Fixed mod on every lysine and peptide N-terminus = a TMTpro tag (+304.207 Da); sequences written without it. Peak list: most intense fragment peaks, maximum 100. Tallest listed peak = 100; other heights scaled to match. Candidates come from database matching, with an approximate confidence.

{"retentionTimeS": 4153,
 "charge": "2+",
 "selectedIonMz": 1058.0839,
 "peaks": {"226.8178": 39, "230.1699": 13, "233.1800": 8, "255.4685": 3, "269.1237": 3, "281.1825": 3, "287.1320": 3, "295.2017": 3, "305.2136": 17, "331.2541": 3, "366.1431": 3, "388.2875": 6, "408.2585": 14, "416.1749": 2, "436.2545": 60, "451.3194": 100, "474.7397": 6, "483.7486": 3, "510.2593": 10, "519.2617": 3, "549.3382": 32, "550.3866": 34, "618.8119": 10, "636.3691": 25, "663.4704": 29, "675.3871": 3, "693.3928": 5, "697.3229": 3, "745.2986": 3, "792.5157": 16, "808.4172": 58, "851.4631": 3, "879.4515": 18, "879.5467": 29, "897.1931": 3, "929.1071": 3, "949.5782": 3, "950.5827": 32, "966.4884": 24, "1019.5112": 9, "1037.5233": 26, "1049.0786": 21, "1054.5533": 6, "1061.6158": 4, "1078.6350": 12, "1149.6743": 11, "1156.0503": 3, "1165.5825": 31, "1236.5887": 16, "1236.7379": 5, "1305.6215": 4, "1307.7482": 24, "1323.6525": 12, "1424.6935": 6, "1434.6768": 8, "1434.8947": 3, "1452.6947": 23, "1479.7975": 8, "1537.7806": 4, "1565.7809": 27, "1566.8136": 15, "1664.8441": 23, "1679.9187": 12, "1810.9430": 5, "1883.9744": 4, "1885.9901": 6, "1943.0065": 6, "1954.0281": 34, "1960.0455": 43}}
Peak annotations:
269.12	internal SAQ-H2O
287.13	internal SAQ
305.21	whole tag
408.26	a1
416.17	internal QASE
436.25	b1
451.32	y1
549.34	b2
550.39	y2
636.37	b3
663.47	y3
675.39	b4-H2O
693.39	b4
792.52	y4
808.42	b5
851.46	a6
879.45	b6
879.55	y5
950.58	y6
966.49	b7
1019.51	b8-H2O
1037.52	b8
1049.08	precursor-H2O 2+
1061.62	y7-NH3
1078.64	y7
1149.67	y8
1165.58	b9
1307.75	y10
1323.65	b11
1424.69	a12
1434.68	b12-H2O
1452.69	b12
1479.80	y12
1537.78	a13
1565.78	b13
1566.81	y13
1664.84	b14
1679.92	y14
Proposed sequence: MLSGDASAQASELVK - very high
Modifications: only the fixed ones | Molecular formula: C78[13C]14H157N19[15N]4O30S | Calculated mass: 2114.1539 Da | Error: -0.3 ppm | Explained intensity: 75% | Bonds covered: 14 of 14 | From protein: Electron transfer flavoprotein subunit beta (etfB, Q6MRQ2) | Protein positions: 234-248

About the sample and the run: The biological material was derived from Bdellovibrio bacteriovorus HD100. The protein sample was treated with trypsin for digestion. Spectra from Orbitrap Fusion Lumos.